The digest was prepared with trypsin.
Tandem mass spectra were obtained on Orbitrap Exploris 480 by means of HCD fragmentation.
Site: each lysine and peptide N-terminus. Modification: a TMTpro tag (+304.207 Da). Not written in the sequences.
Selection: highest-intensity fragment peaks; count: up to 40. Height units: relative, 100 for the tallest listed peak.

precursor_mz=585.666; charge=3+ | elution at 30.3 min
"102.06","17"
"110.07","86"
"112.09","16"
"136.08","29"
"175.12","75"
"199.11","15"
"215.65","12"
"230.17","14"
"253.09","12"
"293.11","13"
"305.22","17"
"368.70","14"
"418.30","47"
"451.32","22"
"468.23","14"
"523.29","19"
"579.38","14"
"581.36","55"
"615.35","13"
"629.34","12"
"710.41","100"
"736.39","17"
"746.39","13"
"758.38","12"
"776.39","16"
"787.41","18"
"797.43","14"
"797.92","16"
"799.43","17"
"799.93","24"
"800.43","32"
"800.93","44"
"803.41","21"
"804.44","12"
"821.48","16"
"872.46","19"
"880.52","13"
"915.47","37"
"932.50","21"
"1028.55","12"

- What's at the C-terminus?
  R = arginine.

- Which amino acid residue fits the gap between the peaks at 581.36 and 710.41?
  Delta = 129.05; match: glutamate (E) (residue mass 129.04).

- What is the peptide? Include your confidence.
  LYEIGAGTSEVRR
Confidence in the match: 0.99

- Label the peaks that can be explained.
  y1: 175.12
y3^2: 215.65
y7: 804.44
y9: 932.50
y10^2: 523.29
b1: 418.30
b2: 581.36
b3: 710.41
b5: 880.52
y5-NH3: 629.34
y7-NH3: 787.41
y9-NH3: 915.47
y10-NH3: 1028.55
internal YE: 293.11
imm E: 102.06
imm R-NH3: 112.09
imm Y: 136.08
cleaved tag: 305.22

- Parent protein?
  Isovaleryl-CoA dehydrogenase, mitochondrial (Ivd, Q9JHI5), residues 400 to 412.

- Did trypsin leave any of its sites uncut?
  1 (after R12).

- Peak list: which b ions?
  b1, b2, b3 and b5.